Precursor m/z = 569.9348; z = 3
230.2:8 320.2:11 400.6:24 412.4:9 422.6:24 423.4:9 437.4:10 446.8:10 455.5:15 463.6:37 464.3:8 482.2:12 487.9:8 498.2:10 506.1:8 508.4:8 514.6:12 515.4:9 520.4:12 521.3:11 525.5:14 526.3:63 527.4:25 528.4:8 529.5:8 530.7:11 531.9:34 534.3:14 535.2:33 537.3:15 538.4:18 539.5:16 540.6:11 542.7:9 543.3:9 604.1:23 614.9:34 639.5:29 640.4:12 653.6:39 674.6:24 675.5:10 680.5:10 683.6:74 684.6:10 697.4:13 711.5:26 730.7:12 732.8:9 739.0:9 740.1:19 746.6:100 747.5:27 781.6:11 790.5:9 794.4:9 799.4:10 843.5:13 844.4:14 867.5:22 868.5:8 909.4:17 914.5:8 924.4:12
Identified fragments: {"412.4": "y_4", "526.3": "y_5", "639.5": "y_6", "799.4": "y_7", "400.6": "y_7++", "914.5": "y_8", "614.9": "y_11++", "683.6": "y_12++", "740.1": "y_13++", "531.9": "y_14+++", "230.2": "b_2", "680.5": "b_6", "794.4": "b_7", "909.4": "b_8", "455.5": "b_8++", "535.2": "b_9++", "781.6": "b_14++", "527.4": "y_5 isotope", "640.4": "y_6 isotope"}
Peptide matches: {"DNLHSLNDC[Carbamidomethyl]INAHGK": "99%"}
PTMs: carbamidomethylation on C9
Elemental formula: C69H110N24O25S
Error: +1.8 ppm
Cleavages seen: 11 of 14
Protein: Ankyrin (Ank, Q24241)
Order not shown by the fragments: S5-L6, A12-G14

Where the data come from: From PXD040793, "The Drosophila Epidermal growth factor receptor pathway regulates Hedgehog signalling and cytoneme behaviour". Sample: Drosophila melanogaster. Sample conditions: material: whole larvae; genotype: act-Gal4, Gal80ts > UAS-Ihog-RFP; treatment: RFP-Trap pull-down of Ihog-RFP; time: 18 h transgene expression; extract: RFP-Trap immunoprecipitate. Protease for the digest: trypsin. The fragmentation method was CID, and the measurements were made on LTQ Orbitrap Velos. Fragment m/z values are accurate only to about 0.5.